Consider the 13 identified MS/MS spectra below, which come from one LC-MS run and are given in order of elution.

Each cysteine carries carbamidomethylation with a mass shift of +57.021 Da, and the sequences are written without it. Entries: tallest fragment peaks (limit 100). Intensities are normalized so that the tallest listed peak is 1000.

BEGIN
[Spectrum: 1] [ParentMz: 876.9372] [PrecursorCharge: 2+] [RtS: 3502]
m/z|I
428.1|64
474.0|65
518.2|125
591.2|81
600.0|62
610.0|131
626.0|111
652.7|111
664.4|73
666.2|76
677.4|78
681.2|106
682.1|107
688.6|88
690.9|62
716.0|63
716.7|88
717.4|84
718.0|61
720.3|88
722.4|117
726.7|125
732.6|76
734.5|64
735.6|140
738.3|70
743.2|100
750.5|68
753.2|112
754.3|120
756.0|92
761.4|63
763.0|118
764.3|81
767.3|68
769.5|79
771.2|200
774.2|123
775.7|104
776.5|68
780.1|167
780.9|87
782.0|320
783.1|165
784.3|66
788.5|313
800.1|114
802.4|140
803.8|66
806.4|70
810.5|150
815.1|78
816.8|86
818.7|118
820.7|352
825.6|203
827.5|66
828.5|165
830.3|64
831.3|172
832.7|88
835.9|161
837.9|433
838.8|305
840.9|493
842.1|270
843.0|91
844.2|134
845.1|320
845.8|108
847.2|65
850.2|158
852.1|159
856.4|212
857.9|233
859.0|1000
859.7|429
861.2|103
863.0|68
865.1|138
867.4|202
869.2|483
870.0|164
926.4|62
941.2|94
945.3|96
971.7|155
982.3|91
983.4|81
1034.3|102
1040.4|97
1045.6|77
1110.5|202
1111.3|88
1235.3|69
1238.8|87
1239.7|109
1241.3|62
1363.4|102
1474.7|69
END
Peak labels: 518.2 y4, 591.2 y10(2+), 626.0 b7-NH3, 681.2 y5, 753.2 b8-H2O, 771.2 b8, 782.0 y6, 783.1 y6 isotope, 852.1 y7-NH3, 869.2 y7, 870.0 y7 isotope, 982.3 y8, 1110.5 y9, 1235.3 b12, 1363.4 b13, 1474.7 b14-NH3
Sequence: AMVVNGAQLSTYQQSR (99%)

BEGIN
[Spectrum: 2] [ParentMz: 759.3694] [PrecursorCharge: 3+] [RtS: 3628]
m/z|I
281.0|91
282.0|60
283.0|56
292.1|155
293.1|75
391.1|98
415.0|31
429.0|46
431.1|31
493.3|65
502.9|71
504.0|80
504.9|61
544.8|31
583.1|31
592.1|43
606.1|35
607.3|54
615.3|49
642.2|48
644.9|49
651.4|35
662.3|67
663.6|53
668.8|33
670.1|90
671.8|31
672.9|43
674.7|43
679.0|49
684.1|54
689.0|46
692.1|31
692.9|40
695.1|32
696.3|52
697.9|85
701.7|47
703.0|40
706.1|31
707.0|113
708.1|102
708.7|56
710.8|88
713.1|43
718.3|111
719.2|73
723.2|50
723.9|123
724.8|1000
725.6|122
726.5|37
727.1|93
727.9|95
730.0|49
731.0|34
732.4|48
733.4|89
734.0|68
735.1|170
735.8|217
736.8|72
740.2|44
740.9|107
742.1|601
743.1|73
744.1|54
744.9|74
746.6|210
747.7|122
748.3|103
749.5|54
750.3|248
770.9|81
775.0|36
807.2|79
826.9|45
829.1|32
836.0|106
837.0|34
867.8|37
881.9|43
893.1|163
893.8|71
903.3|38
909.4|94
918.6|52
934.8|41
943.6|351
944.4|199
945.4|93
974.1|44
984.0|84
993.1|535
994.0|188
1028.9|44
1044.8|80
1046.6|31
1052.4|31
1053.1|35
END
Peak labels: 292.1 b2, 391.1 b3, 607.3 b5, 670.1 y6, 697.9 b13(2+), 718.3 b6-H2O, 735.8 y14(2+), 770.9 y15(2+), 807.2 b7, 893.1 y17(2+), 943.6 y18(2+), 993.1 y19(2+)
Sequence: YQVTDEAPTGTCAVLVTGTHR (90%)

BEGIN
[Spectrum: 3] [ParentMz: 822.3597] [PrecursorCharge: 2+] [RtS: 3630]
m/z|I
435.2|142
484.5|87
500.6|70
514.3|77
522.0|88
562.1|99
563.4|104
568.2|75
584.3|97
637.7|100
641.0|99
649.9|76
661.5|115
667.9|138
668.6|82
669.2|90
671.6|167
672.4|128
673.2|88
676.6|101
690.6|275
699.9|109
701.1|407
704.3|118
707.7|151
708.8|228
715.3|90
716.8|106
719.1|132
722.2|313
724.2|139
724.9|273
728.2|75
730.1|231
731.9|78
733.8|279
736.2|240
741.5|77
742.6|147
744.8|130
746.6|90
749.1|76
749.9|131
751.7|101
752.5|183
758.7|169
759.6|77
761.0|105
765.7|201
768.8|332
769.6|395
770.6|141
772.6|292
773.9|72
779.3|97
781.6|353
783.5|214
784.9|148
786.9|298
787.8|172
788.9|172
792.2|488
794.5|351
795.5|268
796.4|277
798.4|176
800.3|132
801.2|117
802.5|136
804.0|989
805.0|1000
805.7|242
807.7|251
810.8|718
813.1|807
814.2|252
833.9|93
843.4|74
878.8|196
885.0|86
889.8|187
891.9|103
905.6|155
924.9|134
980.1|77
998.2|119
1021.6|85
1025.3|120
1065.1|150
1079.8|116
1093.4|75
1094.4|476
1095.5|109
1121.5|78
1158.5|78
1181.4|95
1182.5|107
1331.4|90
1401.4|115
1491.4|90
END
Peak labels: 435.2 a4, 562.1 y4, 701.1 y12(2+), 704.3 y5-H2O, 722.2 y5, 813.1 parent-H2O(2+), 1094.4 y9, 1095.5 y9 isotope, 1181.4 y10, 1401.4 y12
Sequence: LEGYSGSDICNLCR (90%)

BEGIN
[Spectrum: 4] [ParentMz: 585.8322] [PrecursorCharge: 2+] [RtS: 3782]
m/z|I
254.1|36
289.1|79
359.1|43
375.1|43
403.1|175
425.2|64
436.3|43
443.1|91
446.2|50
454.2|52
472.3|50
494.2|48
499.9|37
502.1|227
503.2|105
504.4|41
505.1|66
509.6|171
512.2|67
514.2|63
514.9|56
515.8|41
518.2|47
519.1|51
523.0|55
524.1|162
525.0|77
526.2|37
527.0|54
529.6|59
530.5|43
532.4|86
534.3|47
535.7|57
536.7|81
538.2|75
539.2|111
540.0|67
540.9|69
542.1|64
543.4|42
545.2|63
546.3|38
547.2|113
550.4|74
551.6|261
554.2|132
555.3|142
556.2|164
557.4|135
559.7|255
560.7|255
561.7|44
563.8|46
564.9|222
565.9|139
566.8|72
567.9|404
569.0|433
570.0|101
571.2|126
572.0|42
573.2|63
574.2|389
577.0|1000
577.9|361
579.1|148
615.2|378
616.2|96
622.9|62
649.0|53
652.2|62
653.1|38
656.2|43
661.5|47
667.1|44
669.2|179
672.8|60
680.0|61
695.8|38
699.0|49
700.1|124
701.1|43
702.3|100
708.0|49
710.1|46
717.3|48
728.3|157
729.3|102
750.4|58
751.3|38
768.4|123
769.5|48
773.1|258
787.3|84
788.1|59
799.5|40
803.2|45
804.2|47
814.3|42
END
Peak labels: 289.1 y3, 403.1 y4, 425.2 b5-H2O, 443.1 b5, 502.1 y5, 538.2 b6-H2O, 539.2 b6-NH3, 556.2 b6, 577.0 parent-H2O(2+), 615.2 y6, 616.2 y6 isotope, 669.2 b7, 728.3 y7, 768.4 b8, 769.5 b8 isotope, 799.5 y8
Sequence: GSLNAILVNGGR (99%)

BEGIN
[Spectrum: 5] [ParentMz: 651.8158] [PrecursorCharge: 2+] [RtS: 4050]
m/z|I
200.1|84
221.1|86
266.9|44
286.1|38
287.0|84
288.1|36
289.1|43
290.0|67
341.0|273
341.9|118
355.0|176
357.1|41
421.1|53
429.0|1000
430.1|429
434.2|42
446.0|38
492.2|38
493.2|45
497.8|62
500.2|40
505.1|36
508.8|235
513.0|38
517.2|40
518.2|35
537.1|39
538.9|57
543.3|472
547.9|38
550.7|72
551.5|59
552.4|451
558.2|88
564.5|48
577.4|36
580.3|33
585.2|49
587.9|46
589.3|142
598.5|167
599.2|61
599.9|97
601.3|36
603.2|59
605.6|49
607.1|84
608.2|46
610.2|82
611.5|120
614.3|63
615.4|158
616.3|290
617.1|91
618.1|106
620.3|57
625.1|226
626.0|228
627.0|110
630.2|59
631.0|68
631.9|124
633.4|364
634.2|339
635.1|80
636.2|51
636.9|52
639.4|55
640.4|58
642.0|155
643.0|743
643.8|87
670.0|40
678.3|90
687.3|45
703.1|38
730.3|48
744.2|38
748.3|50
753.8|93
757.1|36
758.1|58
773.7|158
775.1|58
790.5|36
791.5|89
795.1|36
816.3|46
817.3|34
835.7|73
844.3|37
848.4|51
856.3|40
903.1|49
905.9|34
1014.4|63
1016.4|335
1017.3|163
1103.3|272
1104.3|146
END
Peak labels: 200.1 b2, 287.0 b3, 290.0 y2, 421.1 y3, 492.2 y4, 508.8 y9(2+), 543.3 y10-H2O(2+), 552.4 y10(2+), 607.1 b7-H2O or y11-H2O(2+), 616.3 y11(2+), 625.1 b7, 643.0 parent-H2O(2+), 678.3 y5, 844.3 y7-H2O, 1016.4 y9, 1017.3 y9 isotope, 1103.3 y10, 1104.3 y10 isotope
Sequence: AQSPGALWAMDR (99%)

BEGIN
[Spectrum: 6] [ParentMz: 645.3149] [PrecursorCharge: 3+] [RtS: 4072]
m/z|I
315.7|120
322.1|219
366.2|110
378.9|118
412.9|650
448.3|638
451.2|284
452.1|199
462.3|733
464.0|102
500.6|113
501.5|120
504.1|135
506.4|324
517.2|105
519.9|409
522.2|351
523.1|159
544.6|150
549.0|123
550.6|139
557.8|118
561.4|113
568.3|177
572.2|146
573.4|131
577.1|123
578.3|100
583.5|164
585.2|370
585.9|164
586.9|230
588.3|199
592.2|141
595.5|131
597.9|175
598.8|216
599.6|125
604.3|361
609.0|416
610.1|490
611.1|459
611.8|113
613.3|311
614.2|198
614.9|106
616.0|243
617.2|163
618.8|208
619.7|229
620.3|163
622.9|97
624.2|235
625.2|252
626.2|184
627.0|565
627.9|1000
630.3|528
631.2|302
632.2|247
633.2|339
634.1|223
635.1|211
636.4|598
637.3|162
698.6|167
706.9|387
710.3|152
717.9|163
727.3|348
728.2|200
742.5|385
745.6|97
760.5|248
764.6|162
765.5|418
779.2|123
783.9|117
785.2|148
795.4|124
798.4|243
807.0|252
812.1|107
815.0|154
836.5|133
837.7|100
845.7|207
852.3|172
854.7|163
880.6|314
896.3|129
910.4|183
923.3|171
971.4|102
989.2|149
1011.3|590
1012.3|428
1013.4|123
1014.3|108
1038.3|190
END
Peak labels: 322.1 y2, 412.9 b7(2+), 451.2 y3, 462.3 b8(2+), 506.4 y8(2+), 519.9 b9(2+), 522.2 y4, 523.1 y4 isotope, 585.2 b10(2+), 604.3 y10(2+), 613.3 b5, 706.9 b12(2+), 710.3 b6-NH3, 717.9 y12(2+), 727.3 b6, 728.2 b6 isotope, 742.5 b13(2+), 765.5 y6, 807.0 b14(2+), 880.6 b15(2+), 896.3 y7, 1011.3 y8, 1012.3 y8 isotope
Sequence: KIEELNPVDMDQAEFR (99%)

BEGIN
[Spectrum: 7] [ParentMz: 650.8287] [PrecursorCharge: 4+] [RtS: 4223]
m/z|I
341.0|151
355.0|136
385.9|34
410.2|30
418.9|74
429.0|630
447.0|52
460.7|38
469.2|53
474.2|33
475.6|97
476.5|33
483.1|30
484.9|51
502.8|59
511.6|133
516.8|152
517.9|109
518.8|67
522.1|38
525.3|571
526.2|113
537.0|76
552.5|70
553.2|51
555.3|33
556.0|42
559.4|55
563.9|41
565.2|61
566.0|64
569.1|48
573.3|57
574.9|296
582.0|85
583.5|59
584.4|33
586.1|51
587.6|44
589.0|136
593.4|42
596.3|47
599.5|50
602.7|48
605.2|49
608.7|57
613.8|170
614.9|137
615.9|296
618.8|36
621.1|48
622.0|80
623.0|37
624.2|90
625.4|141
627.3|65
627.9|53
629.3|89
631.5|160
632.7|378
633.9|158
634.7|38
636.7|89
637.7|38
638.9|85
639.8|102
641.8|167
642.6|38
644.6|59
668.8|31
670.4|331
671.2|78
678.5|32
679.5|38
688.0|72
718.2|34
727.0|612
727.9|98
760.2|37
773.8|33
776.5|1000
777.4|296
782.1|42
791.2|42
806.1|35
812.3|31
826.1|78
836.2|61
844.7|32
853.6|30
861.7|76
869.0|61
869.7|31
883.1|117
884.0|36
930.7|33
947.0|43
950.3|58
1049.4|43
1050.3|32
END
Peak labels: 355.0 b6(2+) or y6(2+), 475.6 b8(2+), 525.3 b9(2+), 574.9 b10(2+), 613.8 y10(2+), 631.5 b11(2+), 670.4 y11(2+), 727.0 y12(2+), 776.5 y13(2+)
Sequence: IHDNDLQNVVILNQFENHANPR (90%)

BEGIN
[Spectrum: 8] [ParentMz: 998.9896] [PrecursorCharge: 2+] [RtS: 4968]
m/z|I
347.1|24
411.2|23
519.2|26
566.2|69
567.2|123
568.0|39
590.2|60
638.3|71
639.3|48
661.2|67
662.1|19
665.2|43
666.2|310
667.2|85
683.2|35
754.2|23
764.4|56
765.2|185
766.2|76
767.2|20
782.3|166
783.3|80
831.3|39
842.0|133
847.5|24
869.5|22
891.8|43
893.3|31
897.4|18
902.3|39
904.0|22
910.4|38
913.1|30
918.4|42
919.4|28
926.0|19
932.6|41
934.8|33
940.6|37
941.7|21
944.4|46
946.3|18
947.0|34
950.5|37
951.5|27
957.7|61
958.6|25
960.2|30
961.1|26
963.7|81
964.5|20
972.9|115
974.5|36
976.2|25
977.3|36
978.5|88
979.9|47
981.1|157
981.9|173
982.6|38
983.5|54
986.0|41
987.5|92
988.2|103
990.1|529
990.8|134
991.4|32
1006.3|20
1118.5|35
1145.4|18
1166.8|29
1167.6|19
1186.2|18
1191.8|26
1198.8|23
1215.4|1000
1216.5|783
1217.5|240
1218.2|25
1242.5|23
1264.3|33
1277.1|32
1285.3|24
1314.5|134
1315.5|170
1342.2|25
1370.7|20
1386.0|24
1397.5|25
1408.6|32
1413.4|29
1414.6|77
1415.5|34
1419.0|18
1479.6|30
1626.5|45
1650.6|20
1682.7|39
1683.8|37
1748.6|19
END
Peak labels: 347.1 y3, 519.2 y5, 566.2 b5-H2O, 567.2 b5-NH3, 568.0 b5-NH3 isotope, 590.2 y6, 661.2 y7, 662.1 y7 isotope, 665.2 b6-H2O, 666.2 b6-NH3, 667.2 b6-NH3 isotope, 683.2 b6, 754.2 a7, 764.4 b7-H2O, 765.2 b7-NH3, 766.2 b7-NH3 isotope, 782.3 b7, 783.3 b7 isotope, 831.3 y9, 842.0 y18(2+), 918.4 y10, 919.4 y10 isotope, 974.5 b9-H2O, 987.5 y11-H2O, 988.2 y11-NH3, 990.1 parent-H2O(2+), 990.8 parent-NH3(2+), 1118.5 y12, 1215.4 y13, 1216.5 y13 isotope, 1314.5 y14, 1650.6 b17, 1682.7 y18, 1683.8 y18 isotope, 1748.6 b18-NH3
Sequence: QWGPDVVPLSSGLAAGDDGR (99%)

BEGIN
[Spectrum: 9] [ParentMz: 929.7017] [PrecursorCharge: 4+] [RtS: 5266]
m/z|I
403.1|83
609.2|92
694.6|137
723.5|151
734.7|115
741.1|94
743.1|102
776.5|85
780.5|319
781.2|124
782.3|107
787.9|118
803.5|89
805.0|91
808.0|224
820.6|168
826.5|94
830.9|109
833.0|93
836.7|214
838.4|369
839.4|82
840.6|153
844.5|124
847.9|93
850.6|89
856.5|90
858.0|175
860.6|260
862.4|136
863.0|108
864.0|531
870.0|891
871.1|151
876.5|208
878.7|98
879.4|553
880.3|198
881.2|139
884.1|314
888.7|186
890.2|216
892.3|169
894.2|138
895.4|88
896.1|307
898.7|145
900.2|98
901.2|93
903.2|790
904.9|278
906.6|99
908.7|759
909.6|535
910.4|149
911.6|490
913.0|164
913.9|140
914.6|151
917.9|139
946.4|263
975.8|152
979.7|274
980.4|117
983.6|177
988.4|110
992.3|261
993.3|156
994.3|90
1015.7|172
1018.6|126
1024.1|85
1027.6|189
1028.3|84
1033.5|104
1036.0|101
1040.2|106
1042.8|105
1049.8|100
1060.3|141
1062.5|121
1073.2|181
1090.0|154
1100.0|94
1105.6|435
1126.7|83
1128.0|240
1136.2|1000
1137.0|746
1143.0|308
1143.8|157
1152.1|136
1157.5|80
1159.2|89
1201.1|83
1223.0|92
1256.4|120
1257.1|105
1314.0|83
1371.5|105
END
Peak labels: 403.1 y3, 780.5 y6, 838.4 b24(3+), 879.4 y7, 880.3 y7 isotope, 908.7 b26(3+), 992.3 y8, 993.3 y8 isotope, 1136.2 b21(2+), 1143.0 b32(3+)
Sequence: EVGCTHVLATTATGSLHEDYQPGSLVIVDDFIDR (90%)

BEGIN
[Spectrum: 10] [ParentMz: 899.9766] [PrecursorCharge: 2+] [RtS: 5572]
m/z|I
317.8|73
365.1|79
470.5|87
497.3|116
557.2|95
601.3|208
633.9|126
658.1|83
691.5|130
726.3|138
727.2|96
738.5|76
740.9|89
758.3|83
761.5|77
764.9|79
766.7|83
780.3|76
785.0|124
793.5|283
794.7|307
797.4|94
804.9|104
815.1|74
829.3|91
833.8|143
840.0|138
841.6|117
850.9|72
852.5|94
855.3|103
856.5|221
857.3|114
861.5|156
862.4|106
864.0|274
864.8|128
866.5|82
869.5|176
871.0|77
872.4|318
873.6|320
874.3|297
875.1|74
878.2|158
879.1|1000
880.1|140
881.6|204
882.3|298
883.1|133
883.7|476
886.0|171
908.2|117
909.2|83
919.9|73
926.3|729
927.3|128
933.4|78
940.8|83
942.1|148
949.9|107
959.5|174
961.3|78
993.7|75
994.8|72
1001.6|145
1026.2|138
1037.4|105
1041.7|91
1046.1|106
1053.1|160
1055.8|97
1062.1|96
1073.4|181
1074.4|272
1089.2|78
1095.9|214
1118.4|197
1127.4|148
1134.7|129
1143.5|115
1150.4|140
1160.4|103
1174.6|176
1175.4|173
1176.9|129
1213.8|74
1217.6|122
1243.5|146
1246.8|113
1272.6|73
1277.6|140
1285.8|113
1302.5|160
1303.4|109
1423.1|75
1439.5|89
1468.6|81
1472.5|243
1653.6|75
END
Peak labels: 497.3 b5, 601.3 y5, 726.3 b7, 793.5 y14(2+), 829.3 y7, 855.3 b8-H2O, 873.6 b8, 926.3 y8, 927.3 y8 isotope, 1073.4 y9, 1174.6 y10, 1302.5 y11, 1303.4 y11 isotope, 1472.5 y13
Sequence: NVIGLQTFPLDGNPWK (99%)

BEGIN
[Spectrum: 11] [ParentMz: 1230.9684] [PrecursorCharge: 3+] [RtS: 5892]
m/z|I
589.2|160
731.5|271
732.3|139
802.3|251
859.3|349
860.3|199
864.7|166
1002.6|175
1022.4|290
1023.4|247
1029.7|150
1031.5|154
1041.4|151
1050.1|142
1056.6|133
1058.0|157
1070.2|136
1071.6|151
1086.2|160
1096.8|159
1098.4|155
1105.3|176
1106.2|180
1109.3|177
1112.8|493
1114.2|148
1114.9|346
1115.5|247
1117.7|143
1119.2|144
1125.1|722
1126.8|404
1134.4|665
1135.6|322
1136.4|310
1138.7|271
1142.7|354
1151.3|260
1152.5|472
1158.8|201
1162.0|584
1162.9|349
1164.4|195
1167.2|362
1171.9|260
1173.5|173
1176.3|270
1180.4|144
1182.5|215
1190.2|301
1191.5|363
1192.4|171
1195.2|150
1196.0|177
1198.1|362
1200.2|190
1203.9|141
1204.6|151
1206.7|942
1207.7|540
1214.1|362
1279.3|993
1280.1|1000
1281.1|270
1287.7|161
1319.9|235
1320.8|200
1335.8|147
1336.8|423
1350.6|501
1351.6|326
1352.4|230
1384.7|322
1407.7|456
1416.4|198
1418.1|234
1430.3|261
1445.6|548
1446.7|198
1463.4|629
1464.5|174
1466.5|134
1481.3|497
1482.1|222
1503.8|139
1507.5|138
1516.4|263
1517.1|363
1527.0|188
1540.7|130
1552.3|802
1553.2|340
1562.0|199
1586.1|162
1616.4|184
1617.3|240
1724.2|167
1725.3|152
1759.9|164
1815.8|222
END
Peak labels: 589.2 y5, 802.3 y8, 859.3 y9, 860.3 y9 isotope, 1022.4 y10, 1029.7 b21(2+), 1114.9 b23(2+), 1134.4 b11, 1135.6 b11 isotope, 1151.3 y11, 1191.5 b12, 1192.4 b12 isotope, 1206.7 b25(2+), 1279.3 y26(2+) or y12, 1335.8 y27(2+), 1350.6 y13, 1351.6 y13 isotope, 1407.7 b28-H2O(2+), 1416.4 b28(2+), 1445.6 b29(2+), 1463.4 y14, 1464.5 y14 isotope, 1516.4 b31(2+), 1552.3 b32(2+), 1616.4 b33(2+), 1759.9 y35(2+)
Sequence: ATDVILGTHIIGPGGGELINEAVLAQEYGAAAEDVAR (90%)

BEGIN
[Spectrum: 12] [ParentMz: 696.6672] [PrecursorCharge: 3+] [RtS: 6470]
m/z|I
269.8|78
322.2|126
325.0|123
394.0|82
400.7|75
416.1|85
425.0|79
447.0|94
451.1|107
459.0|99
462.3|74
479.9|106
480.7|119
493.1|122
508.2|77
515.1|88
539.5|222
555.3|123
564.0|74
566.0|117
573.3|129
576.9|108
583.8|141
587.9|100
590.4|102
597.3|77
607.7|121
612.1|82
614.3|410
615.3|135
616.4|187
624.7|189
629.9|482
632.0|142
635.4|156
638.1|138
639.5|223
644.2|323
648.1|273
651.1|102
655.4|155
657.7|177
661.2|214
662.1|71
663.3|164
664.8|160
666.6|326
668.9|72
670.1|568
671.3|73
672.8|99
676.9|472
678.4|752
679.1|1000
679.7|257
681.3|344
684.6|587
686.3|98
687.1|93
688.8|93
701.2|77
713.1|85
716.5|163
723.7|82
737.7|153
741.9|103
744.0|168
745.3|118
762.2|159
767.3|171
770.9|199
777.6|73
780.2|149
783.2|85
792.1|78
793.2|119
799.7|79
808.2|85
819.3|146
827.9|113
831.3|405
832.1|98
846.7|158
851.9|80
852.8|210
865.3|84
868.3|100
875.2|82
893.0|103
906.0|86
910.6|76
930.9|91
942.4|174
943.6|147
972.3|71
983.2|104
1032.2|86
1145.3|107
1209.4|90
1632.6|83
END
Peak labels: 322.2 y2, 416.1 b5, 451.1 y3, 573.3 b11(2+), 597.3 y4-NH3, 614.3 y4, 615.3 y4 isotope, 616.4 a7, 629.9 b12(2+), 644.2 b7, 666.6 y10(2+), 701.2 y5, 780.2 y12(2+), 819.3 b15(2+)
Sequence: ASTGVLDLCDILESYEFR (99%)

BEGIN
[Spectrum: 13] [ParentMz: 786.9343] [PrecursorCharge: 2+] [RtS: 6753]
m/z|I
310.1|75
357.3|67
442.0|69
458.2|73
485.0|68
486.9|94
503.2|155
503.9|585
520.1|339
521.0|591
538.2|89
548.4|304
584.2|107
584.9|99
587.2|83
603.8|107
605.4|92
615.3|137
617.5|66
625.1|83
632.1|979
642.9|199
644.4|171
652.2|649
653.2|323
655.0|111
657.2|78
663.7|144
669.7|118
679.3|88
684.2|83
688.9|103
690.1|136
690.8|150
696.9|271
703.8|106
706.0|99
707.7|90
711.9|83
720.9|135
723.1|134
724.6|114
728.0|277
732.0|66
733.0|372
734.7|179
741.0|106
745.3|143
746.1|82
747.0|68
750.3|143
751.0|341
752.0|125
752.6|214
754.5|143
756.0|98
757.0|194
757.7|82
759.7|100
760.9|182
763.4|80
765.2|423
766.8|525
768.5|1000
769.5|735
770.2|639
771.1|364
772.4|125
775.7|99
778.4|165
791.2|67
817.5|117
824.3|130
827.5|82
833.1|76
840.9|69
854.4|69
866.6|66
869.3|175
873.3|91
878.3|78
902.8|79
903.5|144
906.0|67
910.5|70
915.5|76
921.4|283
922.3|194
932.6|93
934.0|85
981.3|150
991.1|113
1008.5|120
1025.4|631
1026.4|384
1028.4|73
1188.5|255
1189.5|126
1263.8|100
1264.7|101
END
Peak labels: 310.1 y2, 357.3 a4, 538.2 y4, 548.4 b5, 652.2 y5, 653.2 y5 isotope, 765.2 y6, 878.3 y7, 903.5 b8-H2O, 921.4 b8, 922.3 b8 isotope, 1008.5 y8-NH3, 1025.4 y8, 1026.4 y8 isotope, 1188.5 y9, 1189.5 y9 isotope
Sequence: ASLLYFILNDIYK (99%)

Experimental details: Organism(s): Pieris rapae rapae. Sample conditions: health: wild-caught adult male. Proteins were cut into peptides with trypsin. Which instrument and fragmentation? Orbitrap Fusion Lumos and CID. Fragment tolerance: 0.5 m/z.